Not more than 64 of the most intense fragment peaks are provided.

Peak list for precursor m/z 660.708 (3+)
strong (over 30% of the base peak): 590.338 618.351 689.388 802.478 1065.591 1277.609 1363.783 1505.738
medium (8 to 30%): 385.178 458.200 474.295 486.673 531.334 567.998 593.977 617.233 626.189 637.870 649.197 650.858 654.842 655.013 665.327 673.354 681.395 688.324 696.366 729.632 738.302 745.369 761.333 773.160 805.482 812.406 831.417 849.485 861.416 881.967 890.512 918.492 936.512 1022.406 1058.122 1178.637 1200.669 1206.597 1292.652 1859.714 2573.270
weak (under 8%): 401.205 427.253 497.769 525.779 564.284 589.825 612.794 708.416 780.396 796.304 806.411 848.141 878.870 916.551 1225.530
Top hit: SGLRAPVPASELLASGVLSR
How sure: 0.90
PTMs: none; Monoisotopic mass: 1979.1164 Da; Bonds covered: 7 of 19; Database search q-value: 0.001; Source protein: Plectin (PLEC, Q15149); Position in protein: 3443-3462; Precursor neutral mass: 1979.102 Da; Order taken from the database: S1-V7, P8-A9, E11-L12, S15-G16, V17-R20
Annotation: 474.295 y4; 618.351 y6; 689.388 y7; 802.478 y8; 681.395 b7; 849.485 b9; 936.512 b10; 1178.637 b12; 589.825 b12++; 918.492 b10-H2O; 427.253 int ELLA

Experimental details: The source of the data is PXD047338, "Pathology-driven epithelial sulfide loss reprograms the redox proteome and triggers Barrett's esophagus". Sample origin: Homo sapiens. Sample details: material: esophageal biopsy. Proteins were cut into peptides with trypsin. The instrument in this experiment was timsTOF Pro 2.